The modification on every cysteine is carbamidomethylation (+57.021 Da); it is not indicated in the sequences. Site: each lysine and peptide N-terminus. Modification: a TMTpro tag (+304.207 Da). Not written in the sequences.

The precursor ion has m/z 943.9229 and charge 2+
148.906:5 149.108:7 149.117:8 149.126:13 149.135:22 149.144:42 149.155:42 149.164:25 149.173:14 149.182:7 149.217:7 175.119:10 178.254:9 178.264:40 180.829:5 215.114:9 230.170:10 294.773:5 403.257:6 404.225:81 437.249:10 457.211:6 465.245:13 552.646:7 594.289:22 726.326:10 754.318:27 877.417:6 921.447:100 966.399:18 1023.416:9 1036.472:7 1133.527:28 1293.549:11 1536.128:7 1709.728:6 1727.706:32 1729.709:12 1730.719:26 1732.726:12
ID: CECPN[Deamidated]GMTLDATGR
Assignment confidence: 0.99
Modified residues: deamidation on N5; Monoisotopic mass: 1885.8293 Da; Explained intensity: 48%; Bonds covered: 8 of 13; Organism: Mus musculus; Residues whose order the peaks leave open: M7-D10, A11-G13
Fragment ions:
y1	175.119
y2-NH3	215.114
y4	404.225
a1	437.249
b1	465.245
b2	594.289
a3	726.326
b3	754.318
y9	921.447
b5	966.399
b6	1023.416
y10	1036.472
y11	1133.527
y12	1293.549

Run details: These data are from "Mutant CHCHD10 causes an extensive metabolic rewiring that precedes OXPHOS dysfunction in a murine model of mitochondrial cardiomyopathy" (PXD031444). Species: Mus musculus. The sample: material: heart. Proteolysis was carried out with trypsin. Acquisition: HCD on Orbitrap Fusion Lumos.